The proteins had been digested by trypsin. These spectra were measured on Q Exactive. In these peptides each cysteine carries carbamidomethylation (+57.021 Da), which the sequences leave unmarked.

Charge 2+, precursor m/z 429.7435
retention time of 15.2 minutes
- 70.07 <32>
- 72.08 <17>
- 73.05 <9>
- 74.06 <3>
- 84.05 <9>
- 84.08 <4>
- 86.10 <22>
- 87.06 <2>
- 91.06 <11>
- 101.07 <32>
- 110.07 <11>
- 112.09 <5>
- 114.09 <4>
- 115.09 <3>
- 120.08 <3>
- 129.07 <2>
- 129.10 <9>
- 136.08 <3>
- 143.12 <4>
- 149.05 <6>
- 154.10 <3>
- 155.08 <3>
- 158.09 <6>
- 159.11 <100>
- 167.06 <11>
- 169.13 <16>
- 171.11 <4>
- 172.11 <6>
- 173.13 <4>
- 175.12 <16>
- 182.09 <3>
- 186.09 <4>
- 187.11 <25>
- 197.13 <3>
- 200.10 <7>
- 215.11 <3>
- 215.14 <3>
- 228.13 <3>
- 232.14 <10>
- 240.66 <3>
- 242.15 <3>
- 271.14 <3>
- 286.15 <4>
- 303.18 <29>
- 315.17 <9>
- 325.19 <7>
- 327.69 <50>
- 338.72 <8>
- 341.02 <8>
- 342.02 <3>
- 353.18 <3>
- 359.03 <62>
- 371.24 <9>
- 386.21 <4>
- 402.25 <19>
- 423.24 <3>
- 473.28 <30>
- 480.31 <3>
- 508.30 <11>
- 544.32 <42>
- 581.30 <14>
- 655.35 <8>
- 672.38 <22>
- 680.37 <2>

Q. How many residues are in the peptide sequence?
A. Residue count: 9.

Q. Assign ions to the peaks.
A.
ion	m/z
y1	175.12
y2	232.14
y3	303.18
y4	402.25
y5	473.28
y6	544.32
y7	672.38
b2	187.11
b3	315.17
b4	386.21
y1-NH3	158.09
y2-NH3	215.11
y3-NH3	286.15
y7-NH3	655.35
a2	159.11
internal AG	129.07
internal AV-CO	143.12
internal AV	171.11
internal QA-CO	172.11
internal QA	200.10
internal VQ	228.13
internal AAV	242.15
internal QAA	271.14
Imm-V	72.08
Imm-Q-NH3	84.05
Imm-Q	101.07
Imm-R-NH3	112.09

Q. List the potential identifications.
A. SVQAAVAGR (confidence 0.99)
Probable co-eluting peptide: LTRHPVGTFTR (3+, m/z 428.91): b2 215.14, b3 371.24, b4 508.30, y5 581.30, y6 680.37